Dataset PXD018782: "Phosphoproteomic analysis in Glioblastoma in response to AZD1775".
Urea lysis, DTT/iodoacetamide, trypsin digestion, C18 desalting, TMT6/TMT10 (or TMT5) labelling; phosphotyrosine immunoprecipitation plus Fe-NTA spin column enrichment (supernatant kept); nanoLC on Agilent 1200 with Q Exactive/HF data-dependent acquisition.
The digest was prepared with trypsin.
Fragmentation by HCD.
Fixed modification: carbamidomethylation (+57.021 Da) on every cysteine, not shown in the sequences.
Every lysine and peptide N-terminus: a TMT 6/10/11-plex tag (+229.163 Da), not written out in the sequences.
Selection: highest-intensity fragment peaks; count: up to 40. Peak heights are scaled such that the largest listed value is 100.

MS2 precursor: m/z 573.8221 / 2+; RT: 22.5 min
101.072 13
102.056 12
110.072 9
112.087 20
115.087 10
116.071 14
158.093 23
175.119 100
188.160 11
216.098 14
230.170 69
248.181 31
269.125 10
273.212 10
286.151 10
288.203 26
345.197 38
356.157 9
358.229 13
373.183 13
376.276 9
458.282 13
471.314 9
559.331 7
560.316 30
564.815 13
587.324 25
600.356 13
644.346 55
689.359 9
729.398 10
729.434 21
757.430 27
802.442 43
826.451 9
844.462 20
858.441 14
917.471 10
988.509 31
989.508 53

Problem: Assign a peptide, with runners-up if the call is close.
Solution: DLEGLSQR (confident)

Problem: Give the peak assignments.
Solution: 175.119 (y1); 230.170 (cleaved tag); 644.346 (b4); 802.442 (y7); 345.197 (b1); 560.316 (y5); 757.430 (b5); 587.324 (b3); 158.093 (y1-17); 729.434 (a5); 844.462 (b6); 112.087 (imm. R-17); 216.098 (int(SQ)); 458.282 (b2); 564.815 (precursor-18^2+); 373.183 (y3-17); 101.072 (imm. Q); 102.056 (imm. E); 286.151 (y2-17); 826.451 (b6-18); 689.359 (y6); 559.331 (a3)

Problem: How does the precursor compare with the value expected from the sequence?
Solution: Compared with the calculated m/z (573.8194), the error amounts to +4.6 ppm.